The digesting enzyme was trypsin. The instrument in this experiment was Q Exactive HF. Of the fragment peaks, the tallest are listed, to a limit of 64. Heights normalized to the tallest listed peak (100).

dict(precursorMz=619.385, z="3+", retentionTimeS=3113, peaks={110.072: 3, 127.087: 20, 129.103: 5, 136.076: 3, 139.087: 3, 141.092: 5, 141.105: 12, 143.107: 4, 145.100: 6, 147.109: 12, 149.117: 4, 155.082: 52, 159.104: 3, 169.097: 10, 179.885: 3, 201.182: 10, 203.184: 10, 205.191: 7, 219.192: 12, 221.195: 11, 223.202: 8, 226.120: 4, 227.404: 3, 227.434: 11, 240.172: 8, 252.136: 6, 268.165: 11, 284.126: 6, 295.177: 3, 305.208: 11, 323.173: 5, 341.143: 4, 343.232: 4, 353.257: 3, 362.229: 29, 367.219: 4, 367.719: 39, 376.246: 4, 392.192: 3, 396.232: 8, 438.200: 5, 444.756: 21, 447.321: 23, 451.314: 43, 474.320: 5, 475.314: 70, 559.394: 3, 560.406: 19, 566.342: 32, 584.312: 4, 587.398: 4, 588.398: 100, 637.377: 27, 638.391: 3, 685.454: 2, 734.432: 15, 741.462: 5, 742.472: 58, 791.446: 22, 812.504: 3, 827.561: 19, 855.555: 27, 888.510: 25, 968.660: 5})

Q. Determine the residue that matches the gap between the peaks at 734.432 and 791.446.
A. Here the gap is 57.014, a match for glycine (G) with its residue mass of 57.021.

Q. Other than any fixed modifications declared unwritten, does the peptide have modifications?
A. Yes, as follows: an iTRAQ 8-plex tag on the N-terminus and an iTRAQ 8-plex tag on K13.

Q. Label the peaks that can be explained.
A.
* 451.314 = y1
* 566.342 = y2
* 637.377 = y3
* 734.432 = y4
* 367.719 = y4²⁺
* 791.446 = y5
* 396.232 = y5²⁺
* 888.510 = y6
* 444.756 = y6²⁺
* 362.229 = b1
* 475.314 = b2
* 588.398 = b3
* 685.454 = b4
* 742.472 = b5
* 855.555 = b6
* 447.321 = a2
* 560.406 = a3
* 827.561 = a6
* 127.087 = PG-CO internal
* 155.082 = PG internal
* 169.097 = PA internal
* 268.165 = LPG internal
* 341.143 = GPAD internal
* 305.208 = intact tag

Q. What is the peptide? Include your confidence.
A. (itraq8)-GLLPGLLPGPADK(itraq8)
Probability correct: 99%